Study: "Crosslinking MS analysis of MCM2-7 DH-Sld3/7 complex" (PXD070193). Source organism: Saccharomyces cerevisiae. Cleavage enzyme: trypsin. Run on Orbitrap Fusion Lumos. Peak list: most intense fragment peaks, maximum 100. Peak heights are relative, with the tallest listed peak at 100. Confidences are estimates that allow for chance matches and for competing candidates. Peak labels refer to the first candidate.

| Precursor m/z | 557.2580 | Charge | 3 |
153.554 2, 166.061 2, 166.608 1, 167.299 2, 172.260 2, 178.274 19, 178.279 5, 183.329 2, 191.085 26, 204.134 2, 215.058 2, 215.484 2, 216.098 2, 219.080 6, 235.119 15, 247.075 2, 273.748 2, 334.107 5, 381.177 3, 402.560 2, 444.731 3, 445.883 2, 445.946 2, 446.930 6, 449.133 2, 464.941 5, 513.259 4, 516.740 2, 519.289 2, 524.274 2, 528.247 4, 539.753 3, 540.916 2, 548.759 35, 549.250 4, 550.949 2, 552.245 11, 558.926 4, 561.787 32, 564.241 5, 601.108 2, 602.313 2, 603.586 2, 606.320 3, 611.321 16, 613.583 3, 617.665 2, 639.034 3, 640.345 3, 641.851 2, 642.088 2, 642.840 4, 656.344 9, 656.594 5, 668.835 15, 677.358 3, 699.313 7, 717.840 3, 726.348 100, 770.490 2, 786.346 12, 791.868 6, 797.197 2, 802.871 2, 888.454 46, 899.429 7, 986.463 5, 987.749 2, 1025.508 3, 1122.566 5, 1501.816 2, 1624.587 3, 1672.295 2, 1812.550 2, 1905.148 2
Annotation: 191.085: a(2), 219.080: b(2), 235.119: internal-PH, 247.075: internal-MD, 334.107: b(3), 444.731: y(9)^2, 449.133: b(4), 513.259: y(10)^2, 519.289: y(5), 528.247: y(15)^3, 561.787: y(11)^2, 602.313: y(12)-H2O^2, 606.320: y(6), 611.321: y(12)^2, 668.835: y(13)^2, 677.358: y(7), 717.840: y(14)-NH3^2, 726.348: y(14)^2, 791.868: y(15)^2, 888.454: y(9), 1025.508: y(10), 1122.566: y(11)
Best hit: SMDDVPHPNASAVSSR
Confidence in the match: 99%
Other contenders: none
Calculated mass: 1668.7526 Da | Precursor mass error: -0.2 ppm | Cleavages seen: 10 of 15 | Source protein: DNA replication licensing factor MCM3 (MCM3, P24279) | Protein positions: 135-150 | Organism: Saccharomyces cerevisiae | Precursor neutral mass: 1668.752 Da | Order not fixed by the main ion series: P8-N9, A12-R16